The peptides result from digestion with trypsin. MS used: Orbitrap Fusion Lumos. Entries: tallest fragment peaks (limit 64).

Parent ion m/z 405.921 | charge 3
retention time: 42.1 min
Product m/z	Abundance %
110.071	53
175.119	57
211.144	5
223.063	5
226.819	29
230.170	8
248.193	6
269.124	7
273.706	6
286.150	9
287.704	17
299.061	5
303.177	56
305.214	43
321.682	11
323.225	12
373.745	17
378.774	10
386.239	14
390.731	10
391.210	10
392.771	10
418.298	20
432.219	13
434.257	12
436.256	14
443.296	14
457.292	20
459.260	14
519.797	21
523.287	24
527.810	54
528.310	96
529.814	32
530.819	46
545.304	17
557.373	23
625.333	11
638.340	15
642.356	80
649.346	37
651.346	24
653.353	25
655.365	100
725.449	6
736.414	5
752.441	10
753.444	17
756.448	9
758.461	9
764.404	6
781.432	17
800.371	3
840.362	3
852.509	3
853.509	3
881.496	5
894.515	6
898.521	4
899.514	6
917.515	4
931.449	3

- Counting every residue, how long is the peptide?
  7 residues long.

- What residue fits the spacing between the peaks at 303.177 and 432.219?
  A residue mass of 129.043, that of glutamate (E), matches the observed gap of 129.042.

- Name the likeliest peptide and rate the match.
    [+304.2071]-LRPLEQR, very strong, 99%

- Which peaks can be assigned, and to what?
  y1+ at 175.119; y2-NH3+ at 286.150; b2++ at 287.704; y2+ at 303.177; tag ion at 305.214; y5++ at 321.682; y6-H2O++ at 390.731; b4++ at 392.771; b1+ at 418.298; y3+ at 432.219; b5++ at 457.292; y4+ at 545.304; b2-NH3+ at 557.373; y5-NH3+ at 625.333; y5+ at 642.356; y6-NH3+ at 781.432

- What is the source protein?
  Uncharacterized protein (Bd1199, Q6MNP4), residues 33 to 39.

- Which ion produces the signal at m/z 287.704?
  At m/z 287.704: b2++, corresponding to the first 2 residues (LR), charge 2+.

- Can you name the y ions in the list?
  y1, y2, y3, y4 and y5.